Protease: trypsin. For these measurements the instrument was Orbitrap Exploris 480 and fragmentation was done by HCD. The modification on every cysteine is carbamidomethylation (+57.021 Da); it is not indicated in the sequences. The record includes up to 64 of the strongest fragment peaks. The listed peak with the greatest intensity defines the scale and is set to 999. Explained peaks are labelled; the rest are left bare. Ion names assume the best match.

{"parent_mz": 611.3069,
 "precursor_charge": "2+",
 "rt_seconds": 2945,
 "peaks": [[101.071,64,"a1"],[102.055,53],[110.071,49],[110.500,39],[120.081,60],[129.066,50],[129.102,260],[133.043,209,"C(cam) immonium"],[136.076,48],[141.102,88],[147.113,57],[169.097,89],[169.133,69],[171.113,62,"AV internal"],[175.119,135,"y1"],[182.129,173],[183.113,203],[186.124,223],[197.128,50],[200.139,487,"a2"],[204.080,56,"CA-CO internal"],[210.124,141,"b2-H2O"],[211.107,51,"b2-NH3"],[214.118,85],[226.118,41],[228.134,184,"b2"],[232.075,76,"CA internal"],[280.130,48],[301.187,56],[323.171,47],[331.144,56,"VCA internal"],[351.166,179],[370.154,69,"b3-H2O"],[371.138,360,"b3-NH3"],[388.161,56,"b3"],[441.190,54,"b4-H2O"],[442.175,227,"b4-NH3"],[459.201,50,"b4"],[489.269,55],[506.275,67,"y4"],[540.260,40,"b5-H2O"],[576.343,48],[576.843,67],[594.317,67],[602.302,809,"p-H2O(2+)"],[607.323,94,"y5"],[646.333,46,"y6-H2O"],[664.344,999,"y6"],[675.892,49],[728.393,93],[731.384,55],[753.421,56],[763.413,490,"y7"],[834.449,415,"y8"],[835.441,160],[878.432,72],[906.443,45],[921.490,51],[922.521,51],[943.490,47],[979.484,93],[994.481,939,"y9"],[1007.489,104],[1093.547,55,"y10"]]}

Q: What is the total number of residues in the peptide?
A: Number of residues: 11.

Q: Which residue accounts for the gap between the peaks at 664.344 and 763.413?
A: For a gap of 99.069, the match is valine (V), with residue mass 99.068.

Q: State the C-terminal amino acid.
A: Residue: arginine (R).

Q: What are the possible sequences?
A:
1) QVCAVGTTVMR | 0.99

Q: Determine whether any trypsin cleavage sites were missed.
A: No missed sites.

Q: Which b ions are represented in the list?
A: b2, b3 and b4.

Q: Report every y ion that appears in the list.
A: y1, y4, y5, y6, y7, y8, y9 and y10.